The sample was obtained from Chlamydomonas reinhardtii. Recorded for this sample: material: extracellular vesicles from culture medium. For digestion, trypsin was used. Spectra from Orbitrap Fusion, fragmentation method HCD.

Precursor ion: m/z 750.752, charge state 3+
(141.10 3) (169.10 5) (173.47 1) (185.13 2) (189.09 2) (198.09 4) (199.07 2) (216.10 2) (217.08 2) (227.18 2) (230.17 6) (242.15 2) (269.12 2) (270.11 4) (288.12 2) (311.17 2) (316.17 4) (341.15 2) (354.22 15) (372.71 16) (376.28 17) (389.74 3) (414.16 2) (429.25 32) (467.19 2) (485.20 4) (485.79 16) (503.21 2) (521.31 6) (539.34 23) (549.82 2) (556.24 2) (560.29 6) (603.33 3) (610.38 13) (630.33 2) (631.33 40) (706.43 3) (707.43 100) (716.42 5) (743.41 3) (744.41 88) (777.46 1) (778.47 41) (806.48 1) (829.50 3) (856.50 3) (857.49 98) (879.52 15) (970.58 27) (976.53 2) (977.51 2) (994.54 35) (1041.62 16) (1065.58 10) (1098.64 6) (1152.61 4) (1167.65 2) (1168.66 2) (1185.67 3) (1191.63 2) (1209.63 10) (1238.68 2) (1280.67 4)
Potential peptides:
1. (+229.16)-DTNALLLAGSAN(+0.98)TAPAYK(+229.16): 99%
Modified residues: a TMT 6/10/11-plex tag on the N-terminus, deamidation on N12 and a TMT 6/10/11-plex tag on K18 | Share of listed intensity explained: 85% | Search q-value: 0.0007 | Order taken from the database: D1-N3
Peak identities: y1 at 376.28, y2 at 539.34, y3 at 610.38, y4 at 707.43, y4++ at 354.22, y5 at 778.47, y5++ at 389.74, y6 at 879.52, y7 at 994.54, y8 at 1065.58, y9 at 1152.61, y10 at 1209.63, y11 at 1280.67, b3 at 560.29, b4 at 631.33, b5 at 744.41, b6 at 857.49, b7 at 970.58, b8 at 1041.62, b9 at 1098.64, b10 at 1185.67, y7-H2O at 976.53, y7-NH3 at 977.51, y10-H2O at 1191.63, b10-H2O at 1167.65, a4 at 603.33, a5 at 716.42, a6 at 829.50, int(AP-CO) at 141.10, int(AP) at 169.10, int(AL) at 185.13, int(N(+0.98)T-CO) at 189.09, int(TN-H2O) at 198.09, int(N(+0.98)T-H2O) at 199.07, int(TN) at 216.10, int(N(+0.98)T) at 217.08, int(LL) at 227.18, int(LAG) at 242.15, int(AN(+0.98)T-H2O) at 270.11, int(AN(+0.98)T) at 288.12, whole tag at 230.17, b10-H2O isotope at 1168.66